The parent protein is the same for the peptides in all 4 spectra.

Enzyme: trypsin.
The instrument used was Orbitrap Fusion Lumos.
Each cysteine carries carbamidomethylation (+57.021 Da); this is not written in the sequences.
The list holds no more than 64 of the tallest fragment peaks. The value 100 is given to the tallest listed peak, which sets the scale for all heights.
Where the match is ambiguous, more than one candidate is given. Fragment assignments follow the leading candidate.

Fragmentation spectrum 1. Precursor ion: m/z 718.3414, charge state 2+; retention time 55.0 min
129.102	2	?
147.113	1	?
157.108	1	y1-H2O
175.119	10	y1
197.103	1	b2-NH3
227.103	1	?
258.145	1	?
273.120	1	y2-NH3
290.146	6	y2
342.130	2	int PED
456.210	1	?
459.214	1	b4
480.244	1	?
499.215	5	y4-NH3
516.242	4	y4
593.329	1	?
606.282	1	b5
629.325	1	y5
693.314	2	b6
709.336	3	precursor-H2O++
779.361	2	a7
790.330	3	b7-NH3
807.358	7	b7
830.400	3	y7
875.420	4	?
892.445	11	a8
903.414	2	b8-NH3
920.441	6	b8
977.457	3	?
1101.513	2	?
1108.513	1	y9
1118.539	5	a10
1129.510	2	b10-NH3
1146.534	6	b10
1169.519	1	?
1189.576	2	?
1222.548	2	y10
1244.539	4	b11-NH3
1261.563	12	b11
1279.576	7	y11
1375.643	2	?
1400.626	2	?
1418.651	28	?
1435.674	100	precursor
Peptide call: RGNMFSNLPEDR [confident]

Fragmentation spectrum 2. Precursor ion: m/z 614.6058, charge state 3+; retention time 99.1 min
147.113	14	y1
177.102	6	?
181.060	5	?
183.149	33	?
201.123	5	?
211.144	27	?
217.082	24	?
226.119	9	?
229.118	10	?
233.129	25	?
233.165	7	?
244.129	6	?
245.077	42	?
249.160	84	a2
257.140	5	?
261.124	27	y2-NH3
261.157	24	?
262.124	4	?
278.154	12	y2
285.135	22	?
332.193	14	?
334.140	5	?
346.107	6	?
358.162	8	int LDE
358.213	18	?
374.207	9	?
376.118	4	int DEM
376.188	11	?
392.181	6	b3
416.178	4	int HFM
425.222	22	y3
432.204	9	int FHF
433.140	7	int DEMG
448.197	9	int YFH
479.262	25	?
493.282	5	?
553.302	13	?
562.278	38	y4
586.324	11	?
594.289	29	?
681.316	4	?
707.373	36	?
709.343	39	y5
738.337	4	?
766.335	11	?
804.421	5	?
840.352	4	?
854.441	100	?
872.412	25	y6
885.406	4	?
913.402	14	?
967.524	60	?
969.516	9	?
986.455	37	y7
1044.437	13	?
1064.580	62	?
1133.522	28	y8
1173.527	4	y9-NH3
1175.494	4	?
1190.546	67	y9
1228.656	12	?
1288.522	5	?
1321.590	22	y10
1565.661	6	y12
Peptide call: YLDEMGFNYFHFMK [confident]
Probably mixed in: YPLFLDFANK, charge 2, m/z 614.32; its peaks: y2 261.157, y3 332.193, b3 374.207, y4 479.262, y5 594.289, y6 707.373, y7 854.441, y8 967.524, y9 1064.580

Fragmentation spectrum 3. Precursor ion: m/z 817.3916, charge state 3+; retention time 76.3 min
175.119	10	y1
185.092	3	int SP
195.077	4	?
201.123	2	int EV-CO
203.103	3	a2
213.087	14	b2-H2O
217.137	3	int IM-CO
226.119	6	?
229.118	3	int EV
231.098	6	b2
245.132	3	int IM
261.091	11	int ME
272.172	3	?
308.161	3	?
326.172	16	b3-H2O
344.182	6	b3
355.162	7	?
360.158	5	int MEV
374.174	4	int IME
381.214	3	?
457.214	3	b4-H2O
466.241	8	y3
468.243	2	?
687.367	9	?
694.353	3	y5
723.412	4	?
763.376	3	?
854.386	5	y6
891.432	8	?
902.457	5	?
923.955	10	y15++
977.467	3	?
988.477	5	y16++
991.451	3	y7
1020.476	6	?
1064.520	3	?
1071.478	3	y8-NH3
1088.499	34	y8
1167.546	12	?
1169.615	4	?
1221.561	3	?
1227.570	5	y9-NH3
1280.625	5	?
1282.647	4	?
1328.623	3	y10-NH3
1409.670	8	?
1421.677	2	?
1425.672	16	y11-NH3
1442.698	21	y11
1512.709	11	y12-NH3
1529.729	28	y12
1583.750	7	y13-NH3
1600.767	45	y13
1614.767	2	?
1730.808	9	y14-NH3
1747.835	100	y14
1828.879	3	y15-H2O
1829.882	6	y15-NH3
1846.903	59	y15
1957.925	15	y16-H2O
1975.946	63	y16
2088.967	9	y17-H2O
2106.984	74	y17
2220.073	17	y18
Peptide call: ETIMEVFASPTRPHCVEYQR [confident]

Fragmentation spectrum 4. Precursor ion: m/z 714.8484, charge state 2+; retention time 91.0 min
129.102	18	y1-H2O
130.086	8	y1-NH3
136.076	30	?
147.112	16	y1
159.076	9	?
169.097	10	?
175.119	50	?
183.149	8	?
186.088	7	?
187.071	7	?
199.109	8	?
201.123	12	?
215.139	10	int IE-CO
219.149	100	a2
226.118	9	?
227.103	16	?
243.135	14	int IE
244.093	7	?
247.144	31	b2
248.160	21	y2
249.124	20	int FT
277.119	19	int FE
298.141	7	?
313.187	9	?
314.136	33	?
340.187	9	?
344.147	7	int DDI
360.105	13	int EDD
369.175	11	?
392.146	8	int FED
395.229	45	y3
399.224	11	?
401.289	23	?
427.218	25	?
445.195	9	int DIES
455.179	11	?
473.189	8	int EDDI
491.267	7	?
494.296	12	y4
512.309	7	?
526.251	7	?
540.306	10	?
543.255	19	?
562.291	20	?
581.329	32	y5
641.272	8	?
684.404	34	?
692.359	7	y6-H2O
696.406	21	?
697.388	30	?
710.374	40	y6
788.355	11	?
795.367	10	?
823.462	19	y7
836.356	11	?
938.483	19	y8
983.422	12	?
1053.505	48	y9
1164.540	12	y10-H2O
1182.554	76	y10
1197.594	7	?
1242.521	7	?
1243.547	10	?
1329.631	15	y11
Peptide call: VFEDDIESVFTK [confident]

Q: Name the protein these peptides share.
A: EF-hand domain-containing protein (g.40042, A0A1B6FG69, Cuerna arida).

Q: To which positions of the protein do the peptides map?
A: VFEDDIESVFTK (19-30), RGNMFSNLPEDR (54-65), YLDEMGFNYFHFMK (130-143), ETIMEVFASPTRPHCVEYQR (235-254).

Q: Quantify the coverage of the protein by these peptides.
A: Together they cover 58 out of 288 residues (20%).